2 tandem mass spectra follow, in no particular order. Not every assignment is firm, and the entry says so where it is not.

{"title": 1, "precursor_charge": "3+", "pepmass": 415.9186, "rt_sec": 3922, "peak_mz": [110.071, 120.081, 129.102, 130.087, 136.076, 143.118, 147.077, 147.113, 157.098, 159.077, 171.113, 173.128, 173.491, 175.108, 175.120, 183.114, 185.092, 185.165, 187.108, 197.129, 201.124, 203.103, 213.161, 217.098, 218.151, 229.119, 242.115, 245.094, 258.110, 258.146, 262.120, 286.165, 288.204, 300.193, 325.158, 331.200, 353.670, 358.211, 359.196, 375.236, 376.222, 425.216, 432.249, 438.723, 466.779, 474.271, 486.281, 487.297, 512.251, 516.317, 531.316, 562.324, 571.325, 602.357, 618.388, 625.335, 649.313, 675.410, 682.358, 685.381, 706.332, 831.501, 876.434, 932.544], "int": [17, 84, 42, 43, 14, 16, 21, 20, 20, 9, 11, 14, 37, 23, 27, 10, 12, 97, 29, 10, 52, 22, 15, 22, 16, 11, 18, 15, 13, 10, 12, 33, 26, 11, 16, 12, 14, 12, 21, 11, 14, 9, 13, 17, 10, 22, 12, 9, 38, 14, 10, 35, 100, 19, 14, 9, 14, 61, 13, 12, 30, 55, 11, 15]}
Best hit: LVTTGVLK(+58.01)QTK
Confidence in the match: 75%
Other possibilities: something else [25%]
Marked peaks: 147.11 is y(1) | 376.22 is y(3) | 562.32 is y(4) | 675.41 is y(5) | 831.50 is y(7) | 932.54 is y(8) | 466.78 is y(8) 2+ | 213.16 is b(2) | 129.10 is y(1)-H2O | 130.09 is y(1)-NH3 | 358.21 is y(3)-H2O | 359.20 is y(3)-NH3 | 185.17 is a(2) | 258.15 is internal TGV

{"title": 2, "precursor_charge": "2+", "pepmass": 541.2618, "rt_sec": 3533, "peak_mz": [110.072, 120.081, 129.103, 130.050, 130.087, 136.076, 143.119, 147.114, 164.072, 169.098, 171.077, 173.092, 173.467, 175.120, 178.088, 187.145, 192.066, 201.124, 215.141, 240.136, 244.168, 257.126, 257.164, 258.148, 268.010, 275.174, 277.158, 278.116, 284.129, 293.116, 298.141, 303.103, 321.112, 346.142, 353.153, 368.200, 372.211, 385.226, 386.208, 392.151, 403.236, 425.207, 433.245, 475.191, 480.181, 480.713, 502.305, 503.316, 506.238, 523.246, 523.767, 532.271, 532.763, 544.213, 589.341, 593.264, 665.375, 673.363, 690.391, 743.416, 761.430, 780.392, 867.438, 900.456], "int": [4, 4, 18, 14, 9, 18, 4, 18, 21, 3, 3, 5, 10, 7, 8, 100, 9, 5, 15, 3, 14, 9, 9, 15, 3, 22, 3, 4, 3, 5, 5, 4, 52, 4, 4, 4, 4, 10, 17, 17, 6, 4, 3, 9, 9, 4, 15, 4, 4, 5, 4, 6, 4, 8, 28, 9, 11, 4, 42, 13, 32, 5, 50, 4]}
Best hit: (+27.99)-YEATSVQQK
Confidence in the match: 75%
Other possibilities: something else [25%]
Marked peaks: 147.11 is y(1) | 275.17 is y(2) | 403.24 is y(3) | 502.31 is y(4) | 589.34 is y(5) | 690.39 is y(6) | 761.43 is y(7) | 192.07 is b(1) | 321.11 is b(2) | 392.15 is b(3) | 129.10 is y(1)-H2O | 130.09 is y(1)-NH3 | 257.16 is y(2)-H2O | 258.15 is y(2)-NH3 | 385.23 is y(3)-H2O | 386.21 is y(3)-NH3 | 673.36 is y(6)-NH3 | 743.42 is y(7)-H2O | 372.21 is y(7)-H2O 2+ | 303.10 is b(2)-H2O | 475.19 is b(4)-H2O | 164.07 is a(1) | 293.12 is a(2) | 532.27 is parent-H2O 2+ | 532.76 is parent-NH3 2+ | 257.13 is internal QQ | 136.08 is Imm-Y

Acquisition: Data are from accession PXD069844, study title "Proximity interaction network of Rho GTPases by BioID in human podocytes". In terms of species, the sample is from Homo sapiens. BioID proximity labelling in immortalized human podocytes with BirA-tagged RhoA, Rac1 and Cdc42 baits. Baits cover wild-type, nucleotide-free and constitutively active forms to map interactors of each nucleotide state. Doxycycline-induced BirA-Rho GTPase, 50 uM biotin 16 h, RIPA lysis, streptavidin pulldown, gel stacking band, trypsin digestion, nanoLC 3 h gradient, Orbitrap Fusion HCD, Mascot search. Proteins were proteolysed with trypsin. MS used: Orbitrap Fusion.